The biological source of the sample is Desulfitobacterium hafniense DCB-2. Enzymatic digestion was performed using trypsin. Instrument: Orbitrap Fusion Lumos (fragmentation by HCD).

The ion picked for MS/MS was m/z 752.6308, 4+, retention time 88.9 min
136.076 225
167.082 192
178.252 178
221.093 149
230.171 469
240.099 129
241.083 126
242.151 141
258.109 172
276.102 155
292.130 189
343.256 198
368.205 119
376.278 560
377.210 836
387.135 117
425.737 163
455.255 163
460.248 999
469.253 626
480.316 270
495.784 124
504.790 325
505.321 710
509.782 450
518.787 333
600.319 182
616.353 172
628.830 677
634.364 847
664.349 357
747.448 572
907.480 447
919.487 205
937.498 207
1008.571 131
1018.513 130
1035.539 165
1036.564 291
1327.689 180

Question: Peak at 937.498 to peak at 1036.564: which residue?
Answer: The separation is 99.066, consistent with valine (V) at residue mass 99.068.

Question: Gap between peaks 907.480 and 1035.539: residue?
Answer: A residue mass of 128.059, that of glutamine (Q), matches the observed gap of 128.059.

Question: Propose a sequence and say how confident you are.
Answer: [+229.1629]-LHTGDPSVYGAIQEQM[+15.9949]QC[+57.0215]LEEK[+229.1629]
Probability: 99%

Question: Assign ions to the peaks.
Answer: y1 at 376.28, y2 at 505.32, y3 at 634.36, y4 at 747.45, y5 at 907.48, y6 at 1035.54, b1 at 343.26, b2 at 480.32, b5++ at 377.21, b6++ at 425.74, b7 at 937.50, b7++ at 469.25, b8 at 1036.56, b8++ at 518.79, b9++ at 600.32, b10++ at 628.83, b11 at 1327.69, b11++ at 664.35, y3-H2O at 616.35, y6-NH3 at 1018.51, b5-H2O++ at 368.21, b7-H2O at 919.49, b7-H2O++ at 460.25, b8-H2O++ at 509.78, a8 at 1008.57, internal YG at 221.09, internal QE-H2O at 240.10, internal IQ at 242.15, internal QE at 258.11, internal QM[+15.9949] at 276.10, internal YGA at 292.13, imm Y at 136.08, whole tag at 230.17

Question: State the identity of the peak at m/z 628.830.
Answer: At m/z 628.830 the ion is b10++, which denotes the first 10 residues (LHTGDPSVYG), charge 2+.

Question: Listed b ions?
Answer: b1, b2, b5, b6, b7, b8, b9, b10 and b11.